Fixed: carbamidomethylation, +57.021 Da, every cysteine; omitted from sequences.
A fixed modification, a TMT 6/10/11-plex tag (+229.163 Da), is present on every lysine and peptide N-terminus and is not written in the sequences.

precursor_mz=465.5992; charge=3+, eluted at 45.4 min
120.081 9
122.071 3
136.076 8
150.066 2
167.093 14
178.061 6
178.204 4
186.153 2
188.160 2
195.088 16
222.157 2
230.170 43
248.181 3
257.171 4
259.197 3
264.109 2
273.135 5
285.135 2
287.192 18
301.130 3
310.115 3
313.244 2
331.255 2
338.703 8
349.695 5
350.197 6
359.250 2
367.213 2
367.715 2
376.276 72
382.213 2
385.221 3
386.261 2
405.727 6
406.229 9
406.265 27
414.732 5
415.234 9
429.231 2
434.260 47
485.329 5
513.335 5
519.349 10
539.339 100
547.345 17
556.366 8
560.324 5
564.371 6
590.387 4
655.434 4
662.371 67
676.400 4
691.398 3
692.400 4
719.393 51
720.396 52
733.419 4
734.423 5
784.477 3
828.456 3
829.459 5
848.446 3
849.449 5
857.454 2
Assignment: GFIDGHYK (0.99)
Chemical formula: C60[13C]8H101N13[15N]2O16; Monoisotopic mass: 1393.7760 Da; Intensity explained: 73%; Backbone bonds with an ion: 7 of 7; Taxon: Mus musculus
Fragment matches:
  376.276 y1
  539.339 y2
  676.400 y3
  338.703 y3 2+
  733.419 y4
  367.213 y4 2+
  848.446 y5
  287.192 b1
  434.260 b2
  547.345 b3
  662.371 b4
  719.393 b5
  359.250 y1-NH3
  259.197 a1
  406.265 a2
  519.349 a3
  691.398 a5
  167.093 int(GH-CO)
  195.088 int(GH)
  273.135 int(HY-CO)
  301.130 int(HY)
  310.115 int(DGH)
  120.081 Imm-F
  136.076 Imm-Y
  230.170 intact tag

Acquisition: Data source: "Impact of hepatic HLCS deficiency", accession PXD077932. The specimen is from Mus musculus. Liver lysed in 8 M urea/TEAB, digested with LysC and trypsin, TMT 10-plex labelled, basic pH reverse-phase fractionation into 24 fractions, each run 2 h on Easy nLC 1200 with Orbitrap Fusion Lumos, HCD MS2. Sample details: run type: fraction series; material: liver; genotype: Hlcs floxed; time: 24 h fasted; tmt mix: eGFP-injected control and iCre-injected Hlcs liver knockout; fraction: 8. Peptides were generated by digestion with trypsin. Precursors were fragmented using HCD; instrument: Orbitrap Fusion Lumos.